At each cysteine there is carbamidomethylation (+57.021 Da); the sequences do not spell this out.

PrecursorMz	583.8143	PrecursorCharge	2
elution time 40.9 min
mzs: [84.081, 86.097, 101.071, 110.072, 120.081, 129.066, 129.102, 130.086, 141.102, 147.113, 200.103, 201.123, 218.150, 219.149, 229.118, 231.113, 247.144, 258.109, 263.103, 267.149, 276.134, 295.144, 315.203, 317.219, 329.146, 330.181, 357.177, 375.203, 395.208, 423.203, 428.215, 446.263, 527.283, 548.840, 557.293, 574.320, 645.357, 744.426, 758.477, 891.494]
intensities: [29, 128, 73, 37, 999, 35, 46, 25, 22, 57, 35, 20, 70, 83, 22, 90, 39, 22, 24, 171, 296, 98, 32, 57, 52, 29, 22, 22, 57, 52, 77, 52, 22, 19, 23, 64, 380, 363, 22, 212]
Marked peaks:
  84.08 imm(K-NH3)
  101.07 a2
  120.08 imm(F)
  129.07 b2
  129.10 y1-H2O
  130.09 y1-NH3
  147.11 y1
  200.10 AQ internal
  201.12 y2-NH3
  218.15 y2
  219.15 FV-CO internal
  229.12 EV internal
  247.14 FV internal
  258.11 QE internal
  267.15 FF-CO internal
  276.13 b3
  295.14 FF internal
  317.22 y3
  329.15 AQE internal
  357.18 QEV internal
  395.21 a4
  423.20 b4
  428.22 VAQE internal
  446.26 y4
  557.29 y5-NH3
  574.32 y5
  645.36 y6
  744.43 y7
  891.49 y8
Peptide call: GAFFVAQEVAK (99%)
PTMs: none; Error: +0.8 ppm; Explained intensity: 89%; Bond coverage: 9 of 10; Order not shown by the fragments: G1-A2

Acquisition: organism=Cupriavidus necator H16. Bead-beating lysis in urea/TEAB, DTT reduction, chloroacetamide alkylation, Lys-C and trypsin digestion, SPE cleanup; nanoLC C18 (50 cm) 90 min gradient on Q Exactive HF, data-dependent top-8 acquisition, label-free. Sample conditions: strain: H16 (DSM 428); genome: GCA_000009285.2; material: whole cells; setting: chemostat steady state; medium: minimal medium, ammonium limitation (fructose carbon source); dilution rate: 0.25 per hour. Digested with trypsin. For these measurements the instrument was Q Exactive HF and fragmentation was done by HCD.